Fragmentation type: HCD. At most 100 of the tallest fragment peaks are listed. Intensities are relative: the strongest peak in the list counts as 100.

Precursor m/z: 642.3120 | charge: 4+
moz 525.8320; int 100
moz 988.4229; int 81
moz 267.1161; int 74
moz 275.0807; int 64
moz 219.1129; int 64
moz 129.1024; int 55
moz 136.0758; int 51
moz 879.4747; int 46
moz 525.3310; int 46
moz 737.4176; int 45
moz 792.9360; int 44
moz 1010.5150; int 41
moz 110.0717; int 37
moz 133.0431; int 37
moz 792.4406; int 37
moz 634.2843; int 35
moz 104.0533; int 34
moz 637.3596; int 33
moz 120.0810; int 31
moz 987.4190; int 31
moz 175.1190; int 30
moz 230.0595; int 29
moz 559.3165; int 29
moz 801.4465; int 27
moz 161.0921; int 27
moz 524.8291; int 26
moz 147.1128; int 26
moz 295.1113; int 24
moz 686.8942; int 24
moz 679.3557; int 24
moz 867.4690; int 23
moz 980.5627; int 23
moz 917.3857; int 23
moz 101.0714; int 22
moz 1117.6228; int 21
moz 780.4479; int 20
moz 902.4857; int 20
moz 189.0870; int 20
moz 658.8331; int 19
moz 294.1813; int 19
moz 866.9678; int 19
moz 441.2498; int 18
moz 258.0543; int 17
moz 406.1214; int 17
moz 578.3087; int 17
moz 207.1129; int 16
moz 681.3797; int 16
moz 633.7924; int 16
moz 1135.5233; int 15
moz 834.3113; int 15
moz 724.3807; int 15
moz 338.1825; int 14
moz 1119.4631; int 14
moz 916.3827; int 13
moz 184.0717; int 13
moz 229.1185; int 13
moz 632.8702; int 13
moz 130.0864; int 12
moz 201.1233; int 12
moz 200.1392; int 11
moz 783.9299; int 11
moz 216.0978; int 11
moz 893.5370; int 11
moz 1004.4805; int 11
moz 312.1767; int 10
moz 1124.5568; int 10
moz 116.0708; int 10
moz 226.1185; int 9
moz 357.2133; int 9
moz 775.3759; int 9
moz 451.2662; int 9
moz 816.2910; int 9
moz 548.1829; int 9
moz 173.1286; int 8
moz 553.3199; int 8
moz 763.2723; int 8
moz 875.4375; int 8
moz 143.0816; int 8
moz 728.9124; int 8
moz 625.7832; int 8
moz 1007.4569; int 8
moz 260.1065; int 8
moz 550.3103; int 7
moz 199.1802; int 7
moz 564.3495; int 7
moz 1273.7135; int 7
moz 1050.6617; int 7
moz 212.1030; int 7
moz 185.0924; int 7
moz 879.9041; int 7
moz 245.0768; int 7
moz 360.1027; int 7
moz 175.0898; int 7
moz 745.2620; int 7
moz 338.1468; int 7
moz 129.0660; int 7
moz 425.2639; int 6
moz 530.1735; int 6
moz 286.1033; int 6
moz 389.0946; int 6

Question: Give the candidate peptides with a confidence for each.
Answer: TSDDESQAMQTVGVHSIVQQLHR
Confidence in the match: very high
Could also be: none

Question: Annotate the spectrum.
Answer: immonium Q at 101.07, immonium M at 104.05, immonium H at 110.07, a2 at 161.09, y1 at 175.12, b2 at 189.09, b3-H2O at 286.10, y2 at 312.18, HSI internal at 338.18, TVGV internal at 357.21, DDE internal at 360.10, y3 at 425.26, b5-H2O at 530.17, b5 at 548.18, y9-H2O 2+ at 550.31, y4 at 553.32, y9 2+ at 559.32, y15 3+ at 578.31, y11 2+ at 637.36, y5 at 681.38, y12 2+ at 686.89, y13 2+ at 737.42, b7-H2O at 745.26, b7 at 763.27, y6 at 780.45, y14-H2O 2+ at 792.44, y14-NH3 2+ at 792.94, y14 2+ at 801.45, b8 at 834.31, y15 2+ at 866.97, y15 2+ isotope at 867.47, y7 at 893.54, y16 2+ at 902.49, y8 at 980.56, b19 2+ at 1007.46, y9 at 1117.62, y11 at 1273.71

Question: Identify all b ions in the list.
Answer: b2, b5, b7, b8 and b19.